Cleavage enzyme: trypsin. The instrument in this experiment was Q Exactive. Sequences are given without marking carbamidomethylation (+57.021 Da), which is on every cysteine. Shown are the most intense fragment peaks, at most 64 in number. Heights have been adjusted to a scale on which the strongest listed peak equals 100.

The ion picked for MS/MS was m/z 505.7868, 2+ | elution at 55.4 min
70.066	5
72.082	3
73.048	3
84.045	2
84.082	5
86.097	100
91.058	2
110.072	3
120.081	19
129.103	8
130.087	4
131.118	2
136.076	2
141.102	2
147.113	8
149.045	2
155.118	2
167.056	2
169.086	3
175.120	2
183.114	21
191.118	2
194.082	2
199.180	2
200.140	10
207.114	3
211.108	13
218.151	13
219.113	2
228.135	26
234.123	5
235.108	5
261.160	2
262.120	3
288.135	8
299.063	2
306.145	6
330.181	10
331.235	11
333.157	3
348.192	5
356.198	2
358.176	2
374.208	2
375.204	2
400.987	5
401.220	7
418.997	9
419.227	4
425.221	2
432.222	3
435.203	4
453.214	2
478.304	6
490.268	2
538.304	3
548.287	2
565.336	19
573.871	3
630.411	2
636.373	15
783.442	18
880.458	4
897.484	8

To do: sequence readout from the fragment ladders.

The precursor is at m/z 505.7868, its charge is 2+, and its neutral mass is 1009.559 Da.

y ladder as read from the C-terminus, with water plus a proton (19.018) as the base:
y1 147.113: +128.095 = K
y2 218.151: +71.038 = A
y3 331.235: +113.084 = L/I
y4 478.304: +147.069 = F
y5 565.336: +87.032 = S
y6 636.373: +71.037 = A
y7 783.442: +147.069 = F
y8 897.484: +114.042 = N
End of the y ladder to MH+: 113.08 = L/I

b ladder, read from the N-terminal end, beginning with a proton (1.007):
b2 228.135: +227.128 = a gap that fits A + R, or L/I + N, or Q + V (order open)
b3 375.204: +147.069 = F

Record: peptide LNFASFLAK, matched; mass 1009.560 Da, calculated. Telling L from I takes more than these masses.

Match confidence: 99%
Matched peaks: K-NH3 immonium 84.082, L/I immonium 86.097, F immonium 120.081, y_1-H2O 129.103, y_1-NH3 130.087, y_1 147.113, int. FA-CO 191.118, a_2 200.140, int. SF-CO 207.114, b_2-NH3 211.108, y_2 218.151, int. FA 219.113, b_2 228.135, int. NF-CO 234.123, int. SF 235.108, int. FL 261.160, int. NF 262.120, int. FAS-H2O 288.135, int. FAS 306.145, int. SFL-H2O 330.181, y_3 331.235, int. NFA 333.157, int. SFL 348.192, b_3-NH3 358.176, b_3 375.204, int. ASFL 419.227, int. FASF 453.214, y_4 478.304, y_5 565.336, y_6 636.373, y_7 783.442, y_8-NH3 880.458, y_8 897.484